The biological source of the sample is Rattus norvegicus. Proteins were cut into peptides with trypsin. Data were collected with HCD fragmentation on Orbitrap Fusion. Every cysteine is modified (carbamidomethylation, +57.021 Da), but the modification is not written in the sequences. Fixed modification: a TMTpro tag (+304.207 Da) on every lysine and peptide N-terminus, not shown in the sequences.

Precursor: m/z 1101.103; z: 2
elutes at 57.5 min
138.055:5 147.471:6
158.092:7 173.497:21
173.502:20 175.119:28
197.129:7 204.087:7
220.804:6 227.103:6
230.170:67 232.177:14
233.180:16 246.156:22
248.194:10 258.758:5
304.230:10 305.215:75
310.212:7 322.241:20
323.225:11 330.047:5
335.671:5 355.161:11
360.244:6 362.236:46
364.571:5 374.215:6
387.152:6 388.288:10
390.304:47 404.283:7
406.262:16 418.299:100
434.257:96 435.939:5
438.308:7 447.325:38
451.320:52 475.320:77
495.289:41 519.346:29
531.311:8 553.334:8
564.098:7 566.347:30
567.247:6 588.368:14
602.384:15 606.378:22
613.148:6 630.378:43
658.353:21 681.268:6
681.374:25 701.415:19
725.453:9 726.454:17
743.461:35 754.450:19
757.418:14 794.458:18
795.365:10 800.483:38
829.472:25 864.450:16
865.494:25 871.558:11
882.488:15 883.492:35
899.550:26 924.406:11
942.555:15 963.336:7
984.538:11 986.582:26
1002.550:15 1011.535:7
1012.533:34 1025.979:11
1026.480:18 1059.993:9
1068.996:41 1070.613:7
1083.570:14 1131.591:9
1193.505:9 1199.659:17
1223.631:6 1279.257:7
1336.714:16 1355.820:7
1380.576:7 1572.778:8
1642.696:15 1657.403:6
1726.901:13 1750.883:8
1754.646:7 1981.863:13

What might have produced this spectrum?
GLPEQLQEHAIDDK, probability 99%

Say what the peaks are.
y1: 451.320
y2: 566.347
y3: 681.374
y4: 794.458
y5: 865.494
y6: 1002.550
y7: 1131.591
y12: 1726.901
b1: 362.236
b2: 475.320
b4: 701.415
b5: 829.472
b6: 942.555
b7: 1070.613
b8: 1199.659
b9: 1336.714
b13: 1750.883
y6-H2O: 984.538
a2: 447.325
int PEQ: 355.161
whole tag: 305.215

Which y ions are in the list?
y1, y2, y3, y4, y5, y6, y7 and y12.